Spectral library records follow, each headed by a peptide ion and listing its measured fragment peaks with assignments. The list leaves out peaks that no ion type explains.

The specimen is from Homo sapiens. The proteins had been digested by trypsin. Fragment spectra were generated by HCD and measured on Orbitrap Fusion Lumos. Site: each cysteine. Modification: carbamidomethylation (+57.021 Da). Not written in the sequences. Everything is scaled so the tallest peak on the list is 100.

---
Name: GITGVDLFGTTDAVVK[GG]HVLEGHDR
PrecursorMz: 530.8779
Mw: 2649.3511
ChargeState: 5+
mz: [159.076, 171.112, 175.118, 201.123, 229.119, 484.229, 602.811, 613.267, 652.347, 701.881, 726.352, 737.401, 825.416, 845.444, 915.962, 924.475, 962.482, 998.008]
h: [36.1, 35.7, 24.5, 28.1, 23.1, 24.3, 36.9, 30.1, 100.0, 37.4, 57.8, 71.0, 26.5, 76.9, 31.8, 59.6, 45.1, 37.5]
assignment: ["int TG", "b2", "y1", "int DL-CO", "int DL", "y4", "y9 2+", "y5", "y10 2+", "y11 2+", "y6", "y12 2+", "y7", "y14 2+", "y16-NH3 2+", "y16 2+", "y8", "y17 2+"]
Chance of being right: 99%